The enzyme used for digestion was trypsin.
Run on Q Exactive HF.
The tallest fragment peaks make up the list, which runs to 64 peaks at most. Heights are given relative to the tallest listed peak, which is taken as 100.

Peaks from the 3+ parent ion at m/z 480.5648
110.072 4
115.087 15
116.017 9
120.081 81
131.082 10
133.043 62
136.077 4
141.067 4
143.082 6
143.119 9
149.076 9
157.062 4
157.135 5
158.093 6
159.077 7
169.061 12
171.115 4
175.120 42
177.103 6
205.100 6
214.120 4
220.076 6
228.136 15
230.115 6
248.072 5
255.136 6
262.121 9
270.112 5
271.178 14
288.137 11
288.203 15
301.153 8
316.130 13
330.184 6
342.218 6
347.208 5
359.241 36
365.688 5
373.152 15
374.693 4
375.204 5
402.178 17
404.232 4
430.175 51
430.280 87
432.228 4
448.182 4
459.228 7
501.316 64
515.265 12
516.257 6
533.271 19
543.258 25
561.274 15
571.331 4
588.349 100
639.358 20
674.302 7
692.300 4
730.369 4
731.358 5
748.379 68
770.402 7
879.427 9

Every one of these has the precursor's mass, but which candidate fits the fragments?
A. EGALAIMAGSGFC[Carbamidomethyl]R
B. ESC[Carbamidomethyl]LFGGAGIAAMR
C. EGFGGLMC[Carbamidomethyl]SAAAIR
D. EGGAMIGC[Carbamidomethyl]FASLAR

Answer: C

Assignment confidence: secure, 99%
Annotation: int. AA-CO (115.087); immonium F (120.081); immonium C(cam) (133.043); int. AA (143.082); int. GL-CO (143.119); y1-NH3 (158.093); a2 (159.077); b2-H2O (169.061); int. GL (171.115); y1 (175.120); int. GF-CO (177.103); int. GF (205.100); int. AAA (214.120); int. C[Carbamidomethyl]S-CO (220.076); int. GGL (228.136); int. SAA (230.115); int. C[Carbamidomethyl]S (248.072); int. GFG (262.121); y2-NH3 (271.178); y2 (288.203); int. SAAA (301.153); b3-H2O (316.130); y3-NH3 (342.218); y3 (359.241); y7-H2O++ (365.688); b4-H2O (373.152); y7++ (374.693); int. FGGL (375.204); b5-H2O (430.175); y4 (430.280); b5 (448.182); y5 (501.316); y10-H2O++ (516.257); a6 (533.271); b6-H2O (543.258); b6 (561.274); y6-NH3 (571.331); y6 (588.349); b7-H2O (674.302); b7 (692.300); y7-H2O (730.369); y7-NH3 (731.358); y7 (748.379); y8 (879.427)